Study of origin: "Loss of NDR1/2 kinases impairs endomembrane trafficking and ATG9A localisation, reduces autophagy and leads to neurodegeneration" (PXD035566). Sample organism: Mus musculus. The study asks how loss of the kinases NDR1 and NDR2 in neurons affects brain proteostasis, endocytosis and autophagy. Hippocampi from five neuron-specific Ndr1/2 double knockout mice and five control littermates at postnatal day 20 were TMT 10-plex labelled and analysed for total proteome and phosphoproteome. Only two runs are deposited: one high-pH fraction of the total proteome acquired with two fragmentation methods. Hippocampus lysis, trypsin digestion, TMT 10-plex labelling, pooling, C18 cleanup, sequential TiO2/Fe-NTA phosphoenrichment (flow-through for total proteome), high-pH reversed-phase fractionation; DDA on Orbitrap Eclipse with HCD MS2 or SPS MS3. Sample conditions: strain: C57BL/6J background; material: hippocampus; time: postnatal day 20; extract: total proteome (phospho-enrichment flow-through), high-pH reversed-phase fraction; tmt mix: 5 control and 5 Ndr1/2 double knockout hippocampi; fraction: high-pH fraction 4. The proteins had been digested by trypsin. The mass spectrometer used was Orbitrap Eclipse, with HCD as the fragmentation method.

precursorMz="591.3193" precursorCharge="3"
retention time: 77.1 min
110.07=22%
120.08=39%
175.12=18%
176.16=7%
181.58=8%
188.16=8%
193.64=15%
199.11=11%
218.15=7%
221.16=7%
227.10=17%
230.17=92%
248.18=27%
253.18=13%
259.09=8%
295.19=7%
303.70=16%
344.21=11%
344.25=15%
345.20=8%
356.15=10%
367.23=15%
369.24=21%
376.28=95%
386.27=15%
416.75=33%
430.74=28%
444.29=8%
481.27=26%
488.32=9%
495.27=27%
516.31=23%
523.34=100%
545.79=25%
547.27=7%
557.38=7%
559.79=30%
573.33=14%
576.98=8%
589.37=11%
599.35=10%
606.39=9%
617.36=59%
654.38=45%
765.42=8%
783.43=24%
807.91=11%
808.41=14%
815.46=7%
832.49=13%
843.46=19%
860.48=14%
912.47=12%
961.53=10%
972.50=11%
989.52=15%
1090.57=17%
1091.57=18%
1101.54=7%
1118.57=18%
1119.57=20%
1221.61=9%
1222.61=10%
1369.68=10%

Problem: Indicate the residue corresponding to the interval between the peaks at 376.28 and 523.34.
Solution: Spacing 147.06 -> phenylalanine (F), residue mass 147.07.

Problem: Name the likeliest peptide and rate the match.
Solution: [+229.1629]-RFTPEEEMFK[+229.1629]
Estimated confidence: firm, 99%
Alternative assignments: none

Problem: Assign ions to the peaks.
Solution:
- 523.34: y2
- 376.28: y1
- 230.17: cleaved tag
- 617.36: b3-NH3
- 654.38: y3
- 120.08: F immonium
- 559.79: b7++
- 430.74: b5++
- 495.27: b6++
- 783.43: y4
- 516.31: b2-NH3
- 1119.57: b7 iso1
- 843.46: b5-NH3
- 1118.57: b7
- 1091.57: a7 iso1
- 1090.57: a7
- 227.10: int PE
- 193.64: b1++
- 989.52: b6
- 386.27: b1
- 860.48: b5
- 832.49: a5
- 912.47: y5
- 972.50: b6-NH3
- 199.11: int TP
- 1222.61: y8-H2O iso1
- 356.15: int PEE
- 961.53: a6
- 1221.61: y8-H2O
- 606.39: a3
- 259.09: int EE
- 765.42: y4-H2O
- 1101.54: b7-NH3

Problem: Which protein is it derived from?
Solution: Ankyrin-2 (Ank2, Q8C8R3), residues 2540 to 2549.

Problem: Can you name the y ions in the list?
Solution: y1, y2, y3, y4 and y5.